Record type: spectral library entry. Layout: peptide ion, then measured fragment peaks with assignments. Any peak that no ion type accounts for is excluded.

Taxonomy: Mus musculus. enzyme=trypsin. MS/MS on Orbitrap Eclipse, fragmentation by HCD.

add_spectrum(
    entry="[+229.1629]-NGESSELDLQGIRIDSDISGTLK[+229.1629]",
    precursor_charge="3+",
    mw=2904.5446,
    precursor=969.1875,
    msms=[(201.123,4,"internal-IS"),(229.118,3,"internal-LD"),(230.170,100,"cleaved tag"),(299.171,4,"internal-LQG"),(316.218,8,"a1"),(344.213,14,"b1"),(376.275,42,"y1"),(401.234,6,"b2"),(489.359,8,"y2"),(502.282,9,"a3"),(530.276,14,"b3"),(590.406,3,"y3"),(617.309,8,"b4"),(647.427,7,"y4"),(676.345,4,"a5"),(704.340,6,"b5"),(734.460,11,"y5"),(805.387,7,"a6"),(833.382,18,"b6"),(847.544,14,"y6"),(923.034,9,"y15++"),(928.980,6,"b15++"),(946.466,6,"b7"),(1030.008,9,"b17++"),(1049.601,8,"y8"),(1061.492,36,"b8"),(1164.629,4,"y9"),(1174.579,5,"b9"),(1302.635,4,"b10"),(1359.657,3,"b11")]
)
Est. probability: 99%